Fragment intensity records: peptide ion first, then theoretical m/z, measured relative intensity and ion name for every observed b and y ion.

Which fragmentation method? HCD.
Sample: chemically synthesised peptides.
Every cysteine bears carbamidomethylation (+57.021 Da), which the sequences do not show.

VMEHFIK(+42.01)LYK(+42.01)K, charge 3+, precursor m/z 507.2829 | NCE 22
mz 147.113 intens 70 y1
mz 231.116 intens 70 b2
mz 297.186 intens 20 y4 2+
mz 317.218 intens 20 y2
mz 379.189 intens 30 b6 2+
mz 382.239 intens 110 y5 2+
mz 438.781 intens 20 y6 2+
mz 464.241 intens 240 b7 2+
mz 480.282 intens 250 y3
mz 512.315 intens 20 y7 2+
mz 520.784 intens 30 b8 2+
mz 580.845 intens 60 y8 2+
mz 593.366 intens 290 y4
mz 644.286 intens 30 b5
mz 645.366 intens 700 y9 2+
mz 710.886 intens 1000 y10 2+
mz 757.370 intens 90 b6
mz 763.471 intens 160 y5
mz 927.476 intens 60 b7
mz 1023.624 intens 30 y7
mz 1040.560 intens 20 b8

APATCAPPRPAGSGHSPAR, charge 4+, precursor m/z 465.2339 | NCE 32
mz 169.097 intens 240 b2
mz 172.108 intens 30 y3 2+
mz 175.119 intens 100 y1
mz 240.134 intens 30 b3
mz 284.154 intens 30 y5 2+
mz 343.209 intens 210 y3
mz 356.180 intens 20 y7 2+
mz 420.210 intens 30 y9 2+
mz 429.562 intens 140 y13 3+
mz 430.241 intens 280 y4
mz 468.736 intens 20 y10 2+
mz 506.585 intens 90 y15 3+
mz 510.258 intens 20 b10 2+
mz 540.267 intens 120 y16 3+
mz 546.786 intens 30 y11 2+
mz 563.946 intens 30 y17 3+
mz 572.250 intens 20 b6
mz 595.313 intens 140 y12 2+
mz 596.297 intens 50 y18 3+
mz 643.839 intens 1000 y13 2+
mz 646.314 intens 20 b14 2+
mz 679.358 intens 530 y14 2+
mz 759.373 intens 320 y15 2+
mz 809.897 intens 70 y16 2+
mz 845.416 intens 40 y17 2+
mz 936.465 intens 50 y10

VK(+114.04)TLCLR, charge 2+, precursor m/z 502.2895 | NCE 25
mz 175.119 intens 50 y1
mz 288.203 intens 40 y2
mz 342.214 intens 220 b2
mz 443.261 intens 50 b3
mz 448.234 intens 110 y3
mz 452.755 intens 360 y6 2+
mz 556.345 intens 20 b4
mz 561.318 intens 150 y4
mz 662.365 intens 1000 y5
mz 716.376 intens 20 b5
mz 829.460 intens 30 b6
mz 904.503 intens 70 y6

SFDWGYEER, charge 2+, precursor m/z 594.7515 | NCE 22
mz 175.119 intens 30 y1
mz 235.108 intens 520 b2
mz 304.162 intens 60 y2
mz 350.135 intens 540 b3
mz 420.188 intens 40 y6 2+
mz 433.204 intens 120 y3
mz 477.701 intens 90 y7 2+
mz 536.214 intens 130 b4
mz 551.235 intens 70 y8 2+
mz 593.235 intens 70 b5
mz 596.267 intens 170 y4
mz 653.289 intens 870 y5
mz 756.299 intens 20 b6
mz 839.368 intens 480 y6
mz 954.395 intens 1000 y7

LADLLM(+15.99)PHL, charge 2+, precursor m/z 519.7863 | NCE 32
mz 132.102 intens 80 y1
mz 185.128 intens 560 b2
mz 269.161 intens 290 y2
mz 300.155 intens 440 b3
mz 313.670 intens 30 y5 2+
mz 366.214 intens 1000 y3
mz 370.212 intens 20 y6 2+
mz 413.239 intens 80 b4
mz 513.249 intens 180 y4
mz 626.333 intens 320 y5
mz 739.417 intens 140 y6
mz 854.444 intens 560 y7
mz 907.471 intens 40 b8
mz 925.481 intens 330 y8

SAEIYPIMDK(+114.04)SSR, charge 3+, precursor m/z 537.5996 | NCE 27
mz 159.076 intens 290 b2
mz 175.119 intens 10 y1
mz 262.151 intens 20 y2
mz 288.119 intens 210 b3
mz 296.164 intens 10 y4 2+
mz 349.183 intens 60 y3
mz 353.678 intens 30 y5 2+
mz 401.203 intens 60 b4
mz 419.198 intens 70 y6 2+
mz 475.740 intens 30 y7 2+
mz 524.266 intens 1000 y8 2+
mz 564.266 intens 50 b5
mz 591.321 intens 60 y4
mz 605.798 intens 650 y9 2+
mz 661.319 intens 40 b6
mz 662.340 intens 40 y10 2+
mz 706.348 intens 160 y5
mz 726.861 intens 60 y11 2+
mz 762.380 intens 10 y12 2+
mz 774.403 intens 10 b7
mz 837.388 intens 290 y6
mz 950.472 intens 80 y7
mz 1047.525 intens 330 y8
mz 1210.589 intens 40 y9

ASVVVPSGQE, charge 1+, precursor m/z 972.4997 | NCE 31
mz 258.145 intens 130 b3
mz 276.119 intens 20 y2
mz 333.140 intens 50 y3
mz 357.213 intens 370 b4
mz 420.173 intens 40 y4
mz 456.282 intens 40 b5
mz 517.225 intens 1000 y5
mz 616.294 intens 150 y6

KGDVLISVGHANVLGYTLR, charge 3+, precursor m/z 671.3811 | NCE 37
mz 175.119 intens 581 y1
mz 186.124 intens 135 b2
mz 288.203 intens 54 y2
mz 301.151 intens 284 b3
mz 357.213 intens 68 b7 2+
mz 389.251 intens 54 y3
mz 400.219 intens 122 b4
mz 503.788 intens 338 y9 2+
mz 513.303 intens 189 b5
mz 539.306 intens 149 b11 2+
mz 552.314 intens 149 y4
mz 572.317 intens 162 y10 2+
mz 596.328 intens 338 b12 2+
mz 600.828 intens 149 y11 2+
mz 609.336 intens 770 y5
mz 626.387 intens 135 b6
mz 645.862 intens 54 b13 2+
mz 650.362 intens 68 y12 2+
mz 693.878 intens 108 y13 2+
mz 713.419 intens 135 b7
mz 722.420 intens 824 y6
mz 750.420 intens 95 y14 2+
mz 806.962 intens 54 y15 2+
mz 812.488 intens 81 b8
mz 821.488 intens 351 y7
mz 869.509 intens 446 b9
mz 919.512 intens 54 b18 2+
mz 935.531 intens 1000 y8
mz 942.521 intens 41 y18 2+
mz 1006.568 intens 1000 y9
mz 1143.627 intens 230 y10
mz 1200.648 intens 446 y11
mz 1299.717 intens 108 y12
mz 1386.749 intens 311 y13
mz 1499.833 intens 81 y14

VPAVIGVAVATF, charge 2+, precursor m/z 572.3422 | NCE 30
mz 166.086 intens 1000 y1
mz 197.128 intens 70 b2
mz 267.134 intens 750 y2
mz 268.166 intens 180 b3
mz 338.171 intens 50 y3
mz 367.234 intens 150 b4
mz 480.318 intens 90 b5
mz 537.340 intens 280 b6
mz 636.408 intens 200 b7
mz 707.445 intens 790 b8
mz 806.513 intens 360 b9
mz 877.551 intens 200 b10

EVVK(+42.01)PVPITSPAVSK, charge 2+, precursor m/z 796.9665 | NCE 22
mz 229.118 intens 40 b2
mz 234.145 intens 30 y2
mz 328.187 intens 30 b3
mz 450.263 intens 10 y9 2+
mz 498.292 intens 310 b4
mz 501.303 intens 30 y5
mz 548.324 intens 40 y11 2+
mz 588.335 intens 20 y6
mz 595.345 intens 10 b5
mz 633.377 intens 300 y12 2+
mz 682.911 intens 170 y13 2+
mz 689.383 intens 30 y7
mz 694.413 intens 80 b6
mz 899.520 intens 300 y9
mz 904.550 intens 10 b8
mz 998.588 intens 20 y10
mz 1095.641 intens 1000 y11
mz 1265.746 intens 50 y12
mz 1359.788 intens 10 b13
mz 1364.815 intens 10 y13

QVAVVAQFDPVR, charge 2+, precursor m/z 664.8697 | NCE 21
mz 175.119 intens 32 y1
mz 228.134 intens 381 b2
mz 299.171 intens 270 b3
mz 371.240 intens 317 y3
mz 398.240 intens 349 b4
mz 466.253 intens 63 y8 2+
mz 486.267 intens 206 y4
mz 497.308 intens 206 b5
mz 515.788 intens 63 y9 2+
mz 551.306 intens 190 y10 2+
mz 568.345 intens 95 b6
mz 633.336 intens 302 y5
mz 696.404 intens 63 b7
mz 761.394 intens 381 y6
mz 832.431 intens 1000 y7
mz 843.472 intens 63 b8
mz 931.500 intens 984 y8
mz 958.499 intens 95 b9
mz 1030.568 intens 254 y9
mz 1101.605 intens 667 y10
mz 1154.620 intens 16 b11

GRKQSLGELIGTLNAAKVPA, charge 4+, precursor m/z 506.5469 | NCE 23
mz 187.108 intens 680 y2
mz 278.676 intens 70 y6 2+
mz 286.176 intens 50 y3
mz 335.698 intens 200 y7 2+
mz 392.240 intens 40 y8 2+
mz 428.735 intens 20 b8 2+
mz 451.933 intens 30 b13 3+
mz 471.274 intens 20 y10 2+
mz 485.308 intens 380 y5
mz 489.947 intens 40 b14 3+
mz 513.626 intens 180 b15 3+
mz 537.306 intens 10 b16 3+
mz 541.819 intens 200 b10 2+
mz 556.345 intens 240 y6
mz 570.330 intens 200 b11 2+
mz 580.004 intens 50 b17 3+
mz 613.027 intens 520 b18 3+
mz 620.854 intens 1000 b12 2+
mz 670.399 intens 320 b6
mz 677.396 intens 470 b13 2+
mz 734.418 intens 220 b14 2+
mz 769.936 intens 40 b15 2+
mz 783.472 intens 10 y8
mz 805.455 intens 120 b16 2+
mz 869.502 intens 70 b17 2+
mz 941.541 intens 10 y10

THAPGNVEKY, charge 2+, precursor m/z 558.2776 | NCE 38
mz 182.081 intens 30 y1
mz 239.114 intens 1000 b2
mz 310.151 intens 510 b3
mz 310.176 intens 80 y2
mz 439.219 intens 140 y3
mz 464.225 intens 20 b5
mz 507.754 intens 20 y9 2+
mz 538.287 intens 20 y4
mz 578.268 intens 150 b6
mz 652.330 intens 20 y5
mz 677.337 intens 100 b7
mz 709.352 intens 30 y6
mz 806.404 intens 290 y7
mz 877.441 intens 160 y8